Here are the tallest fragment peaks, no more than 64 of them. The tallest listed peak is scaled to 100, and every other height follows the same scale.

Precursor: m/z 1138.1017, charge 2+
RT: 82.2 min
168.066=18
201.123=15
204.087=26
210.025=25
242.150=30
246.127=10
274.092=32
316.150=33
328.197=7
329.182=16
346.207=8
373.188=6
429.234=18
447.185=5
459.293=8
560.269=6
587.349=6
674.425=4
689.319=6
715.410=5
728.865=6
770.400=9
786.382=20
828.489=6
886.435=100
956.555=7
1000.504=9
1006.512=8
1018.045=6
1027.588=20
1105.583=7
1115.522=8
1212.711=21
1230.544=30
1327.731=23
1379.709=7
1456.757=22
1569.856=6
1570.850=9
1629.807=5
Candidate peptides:
1. IQSETFLEDGKAQLQQIQAK | confident
Mods: none; Molecular formula: C99H163N27O34; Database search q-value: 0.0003; Organism: Salmo salar; Precursor neutral mass: 2274.189 Da
Peaks accounted for:
| m/z | ion |
|---|---|
| 346.207 | y3 |
| 459.293 | y4 |
| 587.349 | y5 |
| 715.410 | y6 |
| 828.489 | y7 |
| 956.555 | y8 |
| 1027.588 | y9 |
| 1212.711 | y11 |
| 1327.731 | y12 |
| 1456.757 | y13 |
| 1569.856 | y14 |
| 242.150 | b2 |
| 329.182 | b3 |
| 201.123 | y2-NH3 |
| 328.197 | y3-H2O |
| 689.319 | b6-NH3 |
| 1570.850 | y14 iso1 |

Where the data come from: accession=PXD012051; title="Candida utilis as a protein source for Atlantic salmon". The biological material was derived from Salmo salar. Experimental condition: material: blood plasma. Enzyme: trypsin. The experiment used Q Exactive as its mass spectrometer.